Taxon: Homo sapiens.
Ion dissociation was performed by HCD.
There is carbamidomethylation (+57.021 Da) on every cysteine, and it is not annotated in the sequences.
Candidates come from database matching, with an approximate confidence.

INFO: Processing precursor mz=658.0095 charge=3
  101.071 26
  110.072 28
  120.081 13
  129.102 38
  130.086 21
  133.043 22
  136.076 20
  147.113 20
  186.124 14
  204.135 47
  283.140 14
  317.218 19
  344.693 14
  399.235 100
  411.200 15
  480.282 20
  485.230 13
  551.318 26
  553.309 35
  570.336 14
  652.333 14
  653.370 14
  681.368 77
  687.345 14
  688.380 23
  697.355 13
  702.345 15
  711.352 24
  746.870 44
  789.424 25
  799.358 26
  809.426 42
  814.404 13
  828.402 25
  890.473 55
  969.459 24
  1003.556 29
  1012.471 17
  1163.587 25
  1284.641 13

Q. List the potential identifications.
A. RLEPGQQCLTTHAYLGK [almost certain]

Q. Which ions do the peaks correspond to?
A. Imm-Q (101.071) | Imm-H (110.072) | y1-H2O+ (129.102) | y1-NH3+ (130.086) | Imm-C(cam) (133.043) | Imm-Y (136.076) | y1+ (147.113) | y2-H2O+ (186.124) | y2+ (204.135) | int. PGQ (283.140) | y3+ (317.218) | y6++ (344.693) | b3+ (399.235) | int. PGQQ (411.200) | y4+ (480.282) | b8++ (485.230) | y5+ (551.318) | b5+ (553.309) | precursor-NH3+++ (652.333) | a6+ (653.370) | b6+ (681.368) | y6+ (688.380) | b12-H2O++ (702.345) | b12++ (711.352) | b13++ (746.870) | y7+ (789.424) | b7+ (809.426) | b14++ (828.402) | y8+ (890.473) | b8+ (969.459) | y9+ (1003.556) | y10+ (1163.587) | b11+ (1284.641)

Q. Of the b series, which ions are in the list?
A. b3, b5, b6, b7, b8, b11, b12, b13 and b14.

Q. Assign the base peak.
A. It is b3+ at m/z 399.235: the first 3 residues (RLE), charge 1+.